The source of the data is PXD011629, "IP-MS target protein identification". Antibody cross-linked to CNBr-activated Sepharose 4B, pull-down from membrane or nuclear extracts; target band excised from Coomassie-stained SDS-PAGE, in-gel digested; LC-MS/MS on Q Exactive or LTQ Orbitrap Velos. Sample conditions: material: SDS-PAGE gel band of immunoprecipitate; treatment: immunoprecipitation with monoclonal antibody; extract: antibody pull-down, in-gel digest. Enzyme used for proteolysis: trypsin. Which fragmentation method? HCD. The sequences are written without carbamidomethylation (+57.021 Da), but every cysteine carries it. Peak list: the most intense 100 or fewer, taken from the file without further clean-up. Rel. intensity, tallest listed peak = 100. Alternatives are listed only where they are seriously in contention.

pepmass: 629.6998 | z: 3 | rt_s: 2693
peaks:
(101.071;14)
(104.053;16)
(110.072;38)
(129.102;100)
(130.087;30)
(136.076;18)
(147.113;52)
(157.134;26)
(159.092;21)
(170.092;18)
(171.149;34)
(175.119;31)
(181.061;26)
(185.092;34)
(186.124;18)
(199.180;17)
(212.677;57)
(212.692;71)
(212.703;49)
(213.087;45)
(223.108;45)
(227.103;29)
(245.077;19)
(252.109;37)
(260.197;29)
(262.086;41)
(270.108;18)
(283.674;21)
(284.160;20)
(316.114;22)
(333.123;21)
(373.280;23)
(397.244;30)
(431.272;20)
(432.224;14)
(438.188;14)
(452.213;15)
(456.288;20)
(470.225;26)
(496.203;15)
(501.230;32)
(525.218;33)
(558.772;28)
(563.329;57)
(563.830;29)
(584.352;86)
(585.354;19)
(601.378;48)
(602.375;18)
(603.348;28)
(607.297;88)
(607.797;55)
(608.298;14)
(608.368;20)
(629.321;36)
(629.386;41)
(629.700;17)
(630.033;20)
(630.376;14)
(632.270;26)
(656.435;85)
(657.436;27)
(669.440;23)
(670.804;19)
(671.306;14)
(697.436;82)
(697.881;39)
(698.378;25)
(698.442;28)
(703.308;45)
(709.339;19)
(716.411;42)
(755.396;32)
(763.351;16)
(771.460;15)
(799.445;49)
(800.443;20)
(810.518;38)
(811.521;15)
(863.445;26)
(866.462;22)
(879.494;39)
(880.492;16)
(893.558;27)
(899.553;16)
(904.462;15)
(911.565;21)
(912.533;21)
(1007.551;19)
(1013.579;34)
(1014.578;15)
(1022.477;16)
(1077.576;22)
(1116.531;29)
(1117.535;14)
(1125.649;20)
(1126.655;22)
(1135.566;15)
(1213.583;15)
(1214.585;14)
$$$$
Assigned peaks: 175.12 is y1 +R, 431.27 is y3 +KQ, 601.38 is y5 +GL, 716.41 is y6 +D, 863.45 is y7 +M(+15.99), 432.22 is y7++, 1077.58 is y9 +TL, 456.29 is b4, 584.35 is b5 +Q, 697.44 is b6 +L, 810.52 is b7 +L, 911.57 is b8 +T, 799.45 is y7-CH4SO, 1013.58 is y9-CH4SO, 1126.66 is y10-CH4SO, 283.67 is b5-H2O++, 397.24 is b7-NH3++, 893.56 is b8-H2O, 669.44 is a6, 608.37 is precursor-CH4SO+++, 629.70 is precursor+++, 101.07 is imm(Q), 104.05 is imm(M), 585.35 is b5 isotope, 630.03 is precursor+++ isotope, 698.44 is b6 isotope, 800.44 is y7-CH4SO isotope, 811.52 is b7 isotope, 1014.58 is y9-CH4SO isotope
Top hit: RIVSQLLTLM(+15.99)DGLKQR 99%
PTMs: oxidation on M10; Elemental formula: C81H147N25O24S; Calculated mass: 1886.0772 Da; Precursor mass error: +0.2 ppm; Observed mass: 1886.078 Da; Order not fixed by the main ion series: R1-S4, G12-L13, K14-Q15
Apparently also in the isolation window: GKDEAMAIGGHWSPSLDGPDPEKDPSVLIK (5+), giving 147.11 is y1, 186.12 is b2, 260.20 is y2, 373.28 is y3, 501.23 is b5, 632.27 is b6, 656.44 is y6, 703.31 is b7, 771.46 is y7, 899.55 is y8, 1125.65 is y10